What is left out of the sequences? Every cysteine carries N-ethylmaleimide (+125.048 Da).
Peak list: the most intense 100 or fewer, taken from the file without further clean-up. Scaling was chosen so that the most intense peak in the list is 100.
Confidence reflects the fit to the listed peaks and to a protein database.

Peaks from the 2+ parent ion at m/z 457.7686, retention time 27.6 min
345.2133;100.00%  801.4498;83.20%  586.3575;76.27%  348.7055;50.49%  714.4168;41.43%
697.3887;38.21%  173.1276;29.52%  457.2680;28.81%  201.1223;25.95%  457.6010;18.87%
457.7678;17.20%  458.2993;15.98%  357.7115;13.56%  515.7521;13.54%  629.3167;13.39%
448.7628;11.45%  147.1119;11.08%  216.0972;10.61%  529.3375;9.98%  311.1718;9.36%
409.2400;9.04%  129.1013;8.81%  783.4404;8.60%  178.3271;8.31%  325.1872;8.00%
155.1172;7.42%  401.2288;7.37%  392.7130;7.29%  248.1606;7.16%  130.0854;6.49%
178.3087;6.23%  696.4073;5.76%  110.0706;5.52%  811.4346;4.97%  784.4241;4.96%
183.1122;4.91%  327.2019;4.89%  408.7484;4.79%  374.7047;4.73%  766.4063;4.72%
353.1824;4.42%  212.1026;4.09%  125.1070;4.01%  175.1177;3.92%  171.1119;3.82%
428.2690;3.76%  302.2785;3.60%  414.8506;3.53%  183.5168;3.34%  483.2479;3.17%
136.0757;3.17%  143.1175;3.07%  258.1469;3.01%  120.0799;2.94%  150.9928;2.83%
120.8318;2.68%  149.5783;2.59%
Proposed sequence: LSQGALPTK
Confidence: very high
Mass error: -0.7 ppm | Share of listed intensity explained: 74% | Backbone bonds with an ion: 7 of 8 | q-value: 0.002 | Cleavage: one end was not made by the enzyme
Ions assigned: {"129.1013": "y1-H2O+", "130.0854": "y1-NH3+", "147.1119": "y1+", "173.1276": "a2+", "183.1122": "b2-H2O+", "201.1223": "b2+", "216.0972": "int SQ", "248.1606": "y2+", "311.1718": "b3-H2O+", "327.2019": "y3-H2O+", "345.2133": "y3+", "348.7055": "y7-H2O++", "357.7115": "y7++", "392.7130": "y8-NH3++", "401.2288": "y8++", "448.7628": "p-H2O++", "457.7678": "p++", "529.3375": "y5+", "586.3575": "y6+", "696.4073": "y7-H2O+", "697.3887": "y7-NH3+", "714.4168": "y7+", "783.4404": "y8-H2O+", "784.4241": "y8-NH3+", "801.4498": "y8+"}

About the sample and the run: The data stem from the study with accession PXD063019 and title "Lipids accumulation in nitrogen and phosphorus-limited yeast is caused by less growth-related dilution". The study covers Yarrowia lipolytica and Rhodotorula toruloides. Sample conditions: strain: IFO0880; material: cells; method: label-free data-dependent acquisition, Orbitrap Fusion Lumos. Proteins were cut into peptides with trypsin. The experiment used HCD for fragmentation.